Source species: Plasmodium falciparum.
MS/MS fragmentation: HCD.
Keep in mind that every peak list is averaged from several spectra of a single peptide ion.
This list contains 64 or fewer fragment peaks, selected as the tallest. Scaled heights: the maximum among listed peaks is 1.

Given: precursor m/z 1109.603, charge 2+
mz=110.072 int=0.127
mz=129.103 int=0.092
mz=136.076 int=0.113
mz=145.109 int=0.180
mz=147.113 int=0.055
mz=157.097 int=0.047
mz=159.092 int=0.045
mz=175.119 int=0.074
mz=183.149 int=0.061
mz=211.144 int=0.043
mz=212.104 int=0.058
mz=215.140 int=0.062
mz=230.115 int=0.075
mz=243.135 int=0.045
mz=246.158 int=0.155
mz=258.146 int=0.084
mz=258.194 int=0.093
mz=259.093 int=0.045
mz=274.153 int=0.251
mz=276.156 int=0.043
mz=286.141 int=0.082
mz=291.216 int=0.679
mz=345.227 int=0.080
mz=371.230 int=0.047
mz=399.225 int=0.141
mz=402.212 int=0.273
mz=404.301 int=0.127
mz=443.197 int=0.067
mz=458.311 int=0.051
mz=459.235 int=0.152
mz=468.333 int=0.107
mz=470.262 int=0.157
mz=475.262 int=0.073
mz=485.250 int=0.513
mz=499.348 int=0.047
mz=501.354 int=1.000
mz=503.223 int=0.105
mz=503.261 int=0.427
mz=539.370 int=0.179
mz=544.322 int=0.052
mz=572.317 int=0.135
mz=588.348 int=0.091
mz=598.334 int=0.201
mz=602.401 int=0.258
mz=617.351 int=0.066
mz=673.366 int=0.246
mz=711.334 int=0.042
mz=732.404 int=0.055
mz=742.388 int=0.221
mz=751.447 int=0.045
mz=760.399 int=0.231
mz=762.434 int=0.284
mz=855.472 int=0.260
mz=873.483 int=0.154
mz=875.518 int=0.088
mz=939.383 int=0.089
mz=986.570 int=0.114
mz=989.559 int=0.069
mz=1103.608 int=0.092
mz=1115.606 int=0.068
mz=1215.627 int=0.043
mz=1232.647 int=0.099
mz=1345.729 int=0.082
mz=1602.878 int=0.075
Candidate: (itraq4)-EQTIGSLIENNIC(cam)TPIK(itraq4), confident
PTMs: an iTRAQ 4-plex tag on the N-terminus, carbamidomethylation on C13 and an iTRAQ 4-plex tag on K17
Chemical formula: C90[13C]6H164N24[15N]2O31S
Monoisotopic mass: 2217.1919 Da
Matched intensity: 75%
Bond coverage: 16 of 16
Order not fixed by the main ion series: none
Matched peaks:
291.216	y1
404.301	y2
501.354	y3
602.401	y4
762.434	y5
875.518	y6
989.559	y7
1103.608	y8
1232.647	y9
1345.729	y10
1602.878	y13
274.153	b1
402.212	b2
503.261	b3
673.366	b5
760.399	b6
873.483	b7
986.570	b8
1115.606	b9
1215.627	y9-NH3
485.250	b3-H2O
598.334	b4-H2O
742.388	b6-H2O
855.472	b7-H2O
246.158	a1
475.262	a3
732.404	a6
183.149	int(PI-CO)
211.144	int(PI)
212.104	int(QT-H2O)
215.140	int(TI)
230.115	int(QT)
243.135	int(IE)
258.146	int(IGS)
371.230	int(IGSL)
470.262	int(LIEN)
145.109	whole tag